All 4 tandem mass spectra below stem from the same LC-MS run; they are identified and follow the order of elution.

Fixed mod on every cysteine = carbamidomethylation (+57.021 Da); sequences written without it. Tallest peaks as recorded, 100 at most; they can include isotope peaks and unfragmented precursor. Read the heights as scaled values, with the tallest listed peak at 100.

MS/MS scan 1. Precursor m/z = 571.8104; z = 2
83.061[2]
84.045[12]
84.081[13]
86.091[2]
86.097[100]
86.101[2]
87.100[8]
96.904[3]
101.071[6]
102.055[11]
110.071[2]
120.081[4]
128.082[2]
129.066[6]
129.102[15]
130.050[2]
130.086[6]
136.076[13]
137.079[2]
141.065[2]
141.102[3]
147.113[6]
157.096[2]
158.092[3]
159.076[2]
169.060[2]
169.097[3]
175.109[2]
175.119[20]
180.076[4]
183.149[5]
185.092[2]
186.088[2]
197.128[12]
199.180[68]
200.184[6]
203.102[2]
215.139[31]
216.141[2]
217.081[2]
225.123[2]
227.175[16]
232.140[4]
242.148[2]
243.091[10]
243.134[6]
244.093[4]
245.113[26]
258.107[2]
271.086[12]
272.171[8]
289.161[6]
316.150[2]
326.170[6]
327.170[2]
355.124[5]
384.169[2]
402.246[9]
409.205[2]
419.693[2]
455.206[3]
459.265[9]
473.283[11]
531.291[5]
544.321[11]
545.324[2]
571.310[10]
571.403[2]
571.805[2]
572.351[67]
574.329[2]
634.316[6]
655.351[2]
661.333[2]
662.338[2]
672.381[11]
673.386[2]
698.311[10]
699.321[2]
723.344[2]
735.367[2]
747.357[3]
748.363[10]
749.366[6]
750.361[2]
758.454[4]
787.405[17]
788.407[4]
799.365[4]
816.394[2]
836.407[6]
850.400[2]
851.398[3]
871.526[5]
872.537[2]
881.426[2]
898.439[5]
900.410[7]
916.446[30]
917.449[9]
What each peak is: 84.045: immonium E-H2O, 86.097: immonium L/I, 87.100: immonium L/I M+1, 101.071: immonium Q, 102.055: immonium E, 158.092: y1-NH3, 175.119: y1, 199.180: a2, 200.184: a2 M+1, 215.139: IE-CO internal, 216.141: IE-CO internal M+1, 225.123: IE-H2O internal, 227.175: b2, 243.134: IE internal, 244.093: DQ internal, 289.161: y2, 402.246: y3, 473.283: y4, 544.321: y5, 545.324: y5 M+1, 655.351: y6-NH3, 672.381: y6, 673.386: y6 M+1, 787.405: y7, 788.407: y7 M+1, 898.439: y8-H2O, 916.446: y8, 917.449: y8 M+1
Proposed peptides:
1) LIEDQAALNR	0.99
Molecular formula: C48H83N15O17 | Calculated mass: 1141.6091 Da | Backbone bonds with an ion: 8 of 9 | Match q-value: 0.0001 | Neutral mass: 1141.606 Da

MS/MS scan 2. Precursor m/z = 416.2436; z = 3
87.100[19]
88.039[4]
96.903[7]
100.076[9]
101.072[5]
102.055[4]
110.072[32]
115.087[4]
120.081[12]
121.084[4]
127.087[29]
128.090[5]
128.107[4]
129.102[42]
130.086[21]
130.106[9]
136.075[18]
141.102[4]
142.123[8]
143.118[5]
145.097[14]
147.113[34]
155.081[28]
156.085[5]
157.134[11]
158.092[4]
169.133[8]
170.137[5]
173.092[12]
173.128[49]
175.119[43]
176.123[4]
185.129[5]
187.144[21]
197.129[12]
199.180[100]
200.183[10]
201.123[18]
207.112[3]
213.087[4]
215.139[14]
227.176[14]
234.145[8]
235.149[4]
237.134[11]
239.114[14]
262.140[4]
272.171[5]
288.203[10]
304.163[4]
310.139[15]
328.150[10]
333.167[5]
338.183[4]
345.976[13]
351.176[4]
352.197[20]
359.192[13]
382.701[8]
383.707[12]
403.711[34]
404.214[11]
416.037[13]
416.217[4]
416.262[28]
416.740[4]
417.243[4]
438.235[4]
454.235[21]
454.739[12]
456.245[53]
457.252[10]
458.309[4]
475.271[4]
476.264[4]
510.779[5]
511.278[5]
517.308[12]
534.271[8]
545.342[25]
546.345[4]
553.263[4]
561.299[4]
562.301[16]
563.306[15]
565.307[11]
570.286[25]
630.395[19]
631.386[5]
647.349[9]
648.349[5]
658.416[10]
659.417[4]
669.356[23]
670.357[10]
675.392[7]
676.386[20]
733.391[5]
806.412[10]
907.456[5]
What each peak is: 88.039: immonium D, 110.072: immonium H, 129.102: y1-H2O, 130.086: y1-NH3, 130.106: y1-H2O M+1, 147.113: y1, 199.180: a2, 200.183: a2 M+1, 227.176: b2, 262.140: y2, 310.139: PPD internal, 338.183: THV internal, 351.176: HVN internal, 352.197: LTH internal, 359.192: y3, 403.711: y7++, 404.214: y7++ M+1, 438.235: y4-H2O, 454.235: y8++, 454.739: y8++ M+1, 456.245: y4, 457.252: y4 M+1, 510.779: y9++, 511.278: y9++ M+1, 553.263: y5-NH3, 570.286: y5, 669.356: y6, 670.357: y6 M+1, 806.412: y7, 907.456: y8
Proposed peptides:
1) LILTHVNPPDK	0.99
Molecular formula: C57H95N15O16 | Calculated mass: 1245.7081 Da | Backbone bonds with an ion: 9 of 10 | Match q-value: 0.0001 | Neutral mass: 1245.709 Da

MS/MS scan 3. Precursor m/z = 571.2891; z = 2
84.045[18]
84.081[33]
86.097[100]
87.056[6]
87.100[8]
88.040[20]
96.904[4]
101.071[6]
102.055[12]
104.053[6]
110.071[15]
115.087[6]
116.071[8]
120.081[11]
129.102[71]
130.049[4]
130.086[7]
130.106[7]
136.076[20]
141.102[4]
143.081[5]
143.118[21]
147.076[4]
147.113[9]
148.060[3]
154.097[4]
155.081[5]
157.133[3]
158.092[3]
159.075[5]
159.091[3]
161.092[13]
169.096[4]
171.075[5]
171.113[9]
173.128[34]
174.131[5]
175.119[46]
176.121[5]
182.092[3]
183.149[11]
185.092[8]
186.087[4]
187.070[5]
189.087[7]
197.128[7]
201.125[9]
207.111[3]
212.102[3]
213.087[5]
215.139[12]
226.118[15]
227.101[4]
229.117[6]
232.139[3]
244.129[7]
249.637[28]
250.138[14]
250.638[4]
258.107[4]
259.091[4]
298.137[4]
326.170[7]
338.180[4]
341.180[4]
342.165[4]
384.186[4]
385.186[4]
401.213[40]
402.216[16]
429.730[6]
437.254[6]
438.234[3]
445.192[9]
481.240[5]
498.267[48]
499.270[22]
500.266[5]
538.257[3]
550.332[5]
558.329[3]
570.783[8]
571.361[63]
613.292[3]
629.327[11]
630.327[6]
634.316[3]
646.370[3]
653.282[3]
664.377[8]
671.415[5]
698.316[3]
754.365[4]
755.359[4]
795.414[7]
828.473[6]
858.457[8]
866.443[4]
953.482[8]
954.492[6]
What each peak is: 86.097: immonium L/I, 87.056: immonium N, 87.100: immonium L/I M+1, 104.053: immonium M, 136.076: immonium Y, 158.092: y1-NH3, 161.092: a2, 171.075: b2-H2O, 175.119: y1, 176.121: y1 M+1, 189.087: b2, 258.107: b3-H2O, 338.180: y2, 437.254: y3, 550.332: y4, 664.377: y5, 795.414: y6, 866.443: y7, 953.482: y8, 954.492: y8 M+1
Proposed peptides:
1) TSSAMNLVYR	0.99
Molecular formula: C48H80N14O16S | Calculated mass: 1140.5597 Da | Backbone bonds with an ion: 8 of 9 | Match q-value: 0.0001 | Neutral mass: 1140.564 Da

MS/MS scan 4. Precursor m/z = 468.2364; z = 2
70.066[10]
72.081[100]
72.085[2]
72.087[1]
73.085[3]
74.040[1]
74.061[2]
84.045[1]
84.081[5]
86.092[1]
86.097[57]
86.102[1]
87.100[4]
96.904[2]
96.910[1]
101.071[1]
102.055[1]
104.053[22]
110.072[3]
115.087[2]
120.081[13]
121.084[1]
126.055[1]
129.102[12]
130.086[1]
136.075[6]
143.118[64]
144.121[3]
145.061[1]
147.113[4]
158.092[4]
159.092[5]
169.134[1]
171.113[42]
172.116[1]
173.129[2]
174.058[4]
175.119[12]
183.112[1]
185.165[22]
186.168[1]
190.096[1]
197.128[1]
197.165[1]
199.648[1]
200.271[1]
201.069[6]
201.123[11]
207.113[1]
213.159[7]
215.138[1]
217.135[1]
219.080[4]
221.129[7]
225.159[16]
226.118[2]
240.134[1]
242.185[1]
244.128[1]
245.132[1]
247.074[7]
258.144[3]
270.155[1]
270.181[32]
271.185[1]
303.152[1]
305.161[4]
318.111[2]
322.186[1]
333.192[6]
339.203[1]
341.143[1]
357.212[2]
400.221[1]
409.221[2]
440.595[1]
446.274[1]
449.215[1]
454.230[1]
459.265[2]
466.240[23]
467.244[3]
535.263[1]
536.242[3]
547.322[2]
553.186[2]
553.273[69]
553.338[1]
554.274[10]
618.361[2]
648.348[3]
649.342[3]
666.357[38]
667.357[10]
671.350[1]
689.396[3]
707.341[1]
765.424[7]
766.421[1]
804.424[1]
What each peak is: 74.061: immonium T, 84.081: immonium K-NH3, 86.097: immonium L/I, 87.100: immonium L/I M+1, 104.053: immonium M, 129.102: y1-H2O, 130.086: y1-NH3, 147.113: y1, 159.092: immonium W, 219.080: a2, 247.074: b2, 318.111: b3, 333.192: y2, 446.274: y3, 547.322: y4, 618.361: y5, 689.396: y6, 804.424: y7
Proposed peptides:
1) MDAATLWK	0.99
Molecular formula: C42H66N10O12S | Calculated mass: 934.4582 Da | Backbone bonds with an ion: 7 of 7 | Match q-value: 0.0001 | Neutral mass: 934.458 Da

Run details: Conditions of this sample: organism: cyanobacterial consortium (Candidatus Phormidium alkaliphilum with heterotrophic bacteria); material: cell pellet; treatment: 13C-bicarbonate (2% 13C); setting: stirred photobioreactor, 16:8 h light:dark. Digestion: trypsin. The instrument was Q Exactive, and the fragmentation method was HCD.